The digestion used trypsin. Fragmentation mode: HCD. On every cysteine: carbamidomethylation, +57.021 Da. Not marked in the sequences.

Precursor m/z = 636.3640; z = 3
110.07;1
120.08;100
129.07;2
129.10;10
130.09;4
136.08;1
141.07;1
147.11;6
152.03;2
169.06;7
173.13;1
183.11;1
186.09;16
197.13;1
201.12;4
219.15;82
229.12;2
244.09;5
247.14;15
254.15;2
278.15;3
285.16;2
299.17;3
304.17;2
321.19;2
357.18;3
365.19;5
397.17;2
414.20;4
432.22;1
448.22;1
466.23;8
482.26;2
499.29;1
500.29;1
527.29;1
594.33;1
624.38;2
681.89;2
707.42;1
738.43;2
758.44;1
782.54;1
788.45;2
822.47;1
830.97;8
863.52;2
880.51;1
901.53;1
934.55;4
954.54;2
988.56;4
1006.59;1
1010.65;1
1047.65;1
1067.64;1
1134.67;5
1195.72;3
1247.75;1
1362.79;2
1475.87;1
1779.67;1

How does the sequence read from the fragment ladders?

Neutral mass 1906.070 Da (precursor m/z 636.3640, 3+).

y ladder, starting at 19.018 for water plus a proton, read from the C-terminus:
y1 147.11: +128.09 = K
y2 278.15: +131.04 = M
y3 365.19: +87.04 = S
y4 466.23: +101.04 = T
y5 594.33: +128.10 = K
y6 707.42: +113.09 = L/I
y7 863.52: +156.10 = R
y8 934.55: +71.03 = A
y9 1047.65: +113.10 = L/I
y10 1134.67: +87.02 = S
y11 1247.75: +113.08 = L/I
y12 1362.79: +115.04 = D
y13 1475.87: +113.08 = L/I
Gap between the last y ion and the whole peptide (MH+): 431.21 = residues not identified by this step

The b-ion series, read from the N-terminus, with a start of 1.007 (one proton):
b2 247.14: +246.13 = a gap (could be F + V, in either order)
b3 304.17: +57.03 = G
b4 432.22: +128.05 = Q

That gives <246.13>GQLDLSLARLKTSMK; these steps do not settle the rest. Leu and Ile weigh the same, so both are written L.

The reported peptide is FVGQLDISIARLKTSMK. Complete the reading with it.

Gap 246.13 -> FV (246.137)
Peptide mass: 1906.071 Da (calculated).

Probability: 99%
Fragment annotation: 120.08 [imm(F)] | 129.10 [y1-18] | 130.09 [y1-17] | 147.11 [y1] | 173.13 [IS-28 internal] | 183.11 [IS-18 internal] | 186.09 [GQ internal] | 201.12 [IS internal] | 219.15 [a2] | 229.12 [LD internal] | 247.14 [b2] | 278.15 [y2] | 285.16 [VGQ internal] | 299.17 [GQL internal] | 304.17 [b3] | 357.18 [QLD internal] | 365.19 [y3] | 414.20 [GQLD internal] | 432.22 [b4] | 448.22 [y4-18] | 466.23 [y4] | 594.33 [y5] | 624.38 [y11^2] | 681.89 [y12^2] | 707.42 [y6] | 738.43 [y13^2] | 822.47 [y15-17^2] | 830.97 [y15^2] | 863.52 [y7] | 880.51 [y16^2] | 934.55 [y8] | 1047.65 [y9] | 1134.67 [y10] | 1247.75 [y11] | 1362.79 [y12] | 1475.87 [y13]